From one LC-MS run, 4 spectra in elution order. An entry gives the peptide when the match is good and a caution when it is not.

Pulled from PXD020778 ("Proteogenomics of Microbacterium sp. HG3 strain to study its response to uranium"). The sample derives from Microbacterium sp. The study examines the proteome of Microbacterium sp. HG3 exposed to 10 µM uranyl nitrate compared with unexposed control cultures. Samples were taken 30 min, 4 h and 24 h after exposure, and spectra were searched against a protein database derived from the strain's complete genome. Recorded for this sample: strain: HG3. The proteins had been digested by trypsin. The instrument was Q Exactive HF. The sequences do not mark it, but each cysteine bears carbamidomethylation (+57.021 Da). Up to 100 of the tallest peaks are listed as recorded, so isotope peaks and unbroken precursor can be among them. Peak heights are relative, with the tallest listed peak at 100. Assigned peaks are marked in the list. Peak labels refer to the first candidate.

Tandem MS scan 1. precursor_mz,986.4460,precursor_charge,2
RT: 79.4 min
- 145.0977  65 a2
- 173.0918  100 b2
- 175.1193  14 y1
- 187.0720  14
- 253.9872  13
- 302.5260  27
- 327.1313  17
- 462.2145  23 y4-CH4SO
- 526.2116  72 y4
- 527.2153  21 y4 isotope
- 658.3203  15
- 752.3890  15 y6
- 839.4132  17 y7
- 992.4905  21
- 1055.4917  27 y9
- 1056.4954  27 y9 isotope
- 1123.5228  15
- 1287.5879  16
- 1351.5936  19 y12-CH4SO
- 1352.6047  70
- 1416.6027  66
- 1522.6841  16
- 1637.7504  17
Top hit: TAVDGINDMSESLLGM(ox)M(ox)R
Confidence: 90%

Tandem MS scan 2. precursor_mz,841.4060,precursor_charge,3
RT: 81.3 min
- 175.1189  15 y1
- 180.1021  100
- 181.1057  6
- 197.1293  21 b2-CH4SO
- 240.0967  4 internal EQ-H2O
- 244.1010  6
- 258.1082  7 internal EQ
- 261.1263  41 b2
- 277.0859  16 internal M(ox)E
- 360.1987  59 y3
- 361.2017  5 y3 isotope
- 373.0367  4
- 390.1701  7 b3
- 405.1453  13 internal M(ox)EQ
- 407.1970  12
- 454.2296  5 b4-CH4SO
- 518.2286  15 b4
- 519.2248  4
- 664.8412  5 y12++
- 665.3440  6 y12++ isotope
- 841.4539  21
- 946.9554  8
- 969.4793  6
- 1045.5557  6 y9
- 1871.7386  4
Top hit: LM(ox)EQLGYLDDPADRLGMLDGQR
Confidence: 90%

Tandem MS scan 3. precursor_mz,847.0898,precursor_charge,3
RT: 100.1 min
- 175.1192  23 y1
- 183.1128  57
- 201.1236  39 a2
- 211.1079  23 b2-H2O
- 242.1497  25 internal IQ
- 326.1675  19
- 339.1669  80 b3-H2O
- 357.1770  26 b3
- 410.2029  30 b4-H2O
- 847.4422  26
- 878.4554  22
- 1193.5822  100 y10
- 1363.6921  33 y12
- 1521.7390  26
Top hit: EVQAMIQAFGTGIGEEFDIEKAR
Confidence: 60%

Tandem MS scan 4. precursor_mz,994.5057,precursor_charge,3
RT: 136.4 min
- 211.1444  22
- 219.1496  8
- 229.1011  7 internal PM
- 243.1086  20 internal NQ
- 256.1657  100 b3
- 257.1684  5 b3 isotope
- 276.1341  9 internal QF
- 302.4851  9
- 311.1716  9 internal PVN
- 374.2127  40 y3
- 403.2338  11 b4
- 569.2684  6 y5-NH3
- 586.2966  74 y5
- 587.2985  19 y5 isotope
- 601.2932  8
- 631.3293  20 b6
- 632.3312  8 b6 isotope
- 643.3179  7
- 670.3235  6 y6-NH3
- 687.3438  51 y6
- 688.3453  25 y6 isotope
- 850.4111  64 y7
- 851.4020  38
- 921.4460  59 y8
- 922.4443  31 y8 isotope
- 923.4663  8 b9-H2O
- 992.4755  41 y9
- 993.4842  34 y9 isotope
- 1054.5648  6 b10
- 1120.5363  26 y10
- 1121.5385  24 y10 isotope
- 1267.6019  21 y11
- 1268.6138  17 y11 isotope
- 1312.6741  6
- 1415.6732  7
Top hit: GVVFPMPVNLGTINQFFQAAYTPDQAR
Confidence: 90%